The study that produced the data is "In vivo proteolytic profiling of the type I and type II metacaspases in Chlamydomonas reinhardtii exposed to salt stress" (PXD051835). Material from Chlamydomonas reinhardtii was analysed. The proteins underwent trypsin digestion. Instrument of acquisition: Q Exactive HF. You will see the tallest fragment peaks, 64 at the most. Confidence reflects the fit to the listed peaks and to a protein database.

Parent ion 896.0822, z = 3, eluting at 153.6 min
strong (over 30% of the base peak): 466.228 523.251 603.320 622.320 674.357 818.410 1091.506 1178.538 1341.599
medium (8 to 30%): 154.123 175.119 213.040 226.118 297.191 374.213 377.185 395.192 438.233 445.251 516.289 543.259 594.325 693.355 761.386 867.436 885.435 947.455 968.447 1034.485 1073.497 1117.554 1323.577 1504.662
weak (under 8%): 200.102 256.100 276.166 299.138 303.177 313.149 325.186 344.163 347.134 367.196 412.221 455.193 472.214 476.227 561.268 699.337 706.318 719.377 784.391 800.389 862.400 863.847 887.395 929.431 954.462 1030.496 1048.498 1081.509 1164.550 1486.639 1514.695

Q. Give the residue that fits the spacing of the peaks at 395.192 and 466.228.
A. Peak-to-peak difference 71.036; matches alanine (A), residue mass 71.037.

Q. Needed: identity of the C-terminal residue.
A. Residue: arginine (R).

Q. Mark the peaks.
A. y1 at 175.119; internal-AQ at 200.102; internal-PAG at 226.118; y2 at 303.177; internal-SPAG at 313.149; internal-PAGV at 325.186; a4 at 367.196; y3 at 374.213; b4-H2O at 377.185; b4 at 395.192; a5 at 438.233; y4 at 445.251; b5 at 466.228; y5 at 516.289; b6 at 523.251; a7 at 594.325; y6 at 603.320; b7 at 622.320; y7 at 674.357; b8 at 693.355; y8 at 761.386; y9 at 818.410; y10 at 947.455; b10 at 968.447; y11 at 1034.485; y12-H2O at 1073.497; y12 at 1091.506; y13 at 1178.538; y14 at 1341.599; y15 at 1504.662

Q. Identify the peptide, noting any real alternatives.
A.
  [Gln->pyro-Glu]-QVSPAGVAQM[Oxidation]LTYYSGSEGSASAAAQR	secure